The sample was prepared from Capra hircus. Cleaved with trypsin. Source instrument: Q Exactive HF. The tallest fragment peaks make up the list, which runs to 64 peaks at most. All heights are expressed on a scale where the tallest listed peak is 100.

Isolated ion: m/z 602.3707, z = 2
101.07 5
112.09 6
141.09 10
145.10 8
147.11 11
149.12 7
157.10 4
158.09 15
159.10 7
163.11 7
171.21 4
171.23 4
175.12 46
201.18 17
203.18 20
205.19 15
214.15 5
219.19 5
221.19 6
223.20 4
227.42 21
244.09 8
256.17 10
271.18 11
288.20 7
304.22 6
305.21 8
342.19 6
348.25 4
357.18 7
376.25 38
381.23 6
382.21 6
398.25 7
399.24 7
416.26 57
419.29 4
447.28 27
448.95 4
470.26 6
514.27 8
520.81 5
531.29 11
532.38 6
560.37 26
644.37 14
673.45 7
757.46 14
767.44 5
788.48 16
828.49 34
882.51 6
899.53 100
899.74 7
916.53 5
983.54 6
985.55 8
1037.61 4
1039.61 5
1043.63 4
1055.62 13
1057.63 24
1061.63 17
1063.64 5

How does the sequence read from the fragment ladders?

Taking the precursor at m/z 602.3707 with its charge of 2+, we get a neutral mass of 1202.727 Da.

For the y series, read from the C-terminus and start from water plus a proton (19.018):
y1 175.12: +156.10 = R
y2 288.20: +113.08 = L/I
y3 416.26: +128.06 = Q
y4 531.29: +115.03 = D
y5 644.37: +113.08 = L/I
y6 757.46: +113.09 = L/I
y7 828.49: +71.03 = A
Gap from the last y ion to MH+: 375.24 = A with the terminal +304.21

From the N-terminus, the b series, with one proton (1.007) as its origin:
b1 376.25: +375.24 = A with the terminal +304.21
b2 447.28: +71.03 = A
b3 560.37: +113.09 = L/I
b4 673.45: +113.08 = L/I
b5 788.48: +115.03 = D
b6 916.53: +128.05 = Q
MH+ less water exceeds the last b ion by 269.19, corresponding to a gap that fits L/I + R (order open)

Record: peptide [+304.2054]-AALLDQIR, matched; mass 1202.729 Da, calculated. These steps cannot tell L from I.

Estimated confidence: firm
Peak annotations: 175.12 [y1]; 288.20 [y2]; 416.26 [y3]; 531.29 [y4]; 644.37 [y5]; 757.46 [y6]; 828.49 [y7]; 376.25 [b1]; 447.28 [b2]; 560.37 [b3]; 673.45 [b4]; 788.48 [b5]; 916.53 [b6]; 158.09 [y1-NH3]; 271.18 [y2-NH3]; 398.25 [y3-H2O]; 399.24 [y3-NH3]; 514.27 [y4-NH3]; 899.53 [b6-NH3]; 348.25 [a1]; 419.29 [a2]; 532.38 [a3]; 244.09 [int DQ]; 357.18 [int LDQ]; 470.26 [int LLDQ]; 101.07 [imm(Q)]; 112.09 [imm(R-NH3)]; 305.21 [intact tag]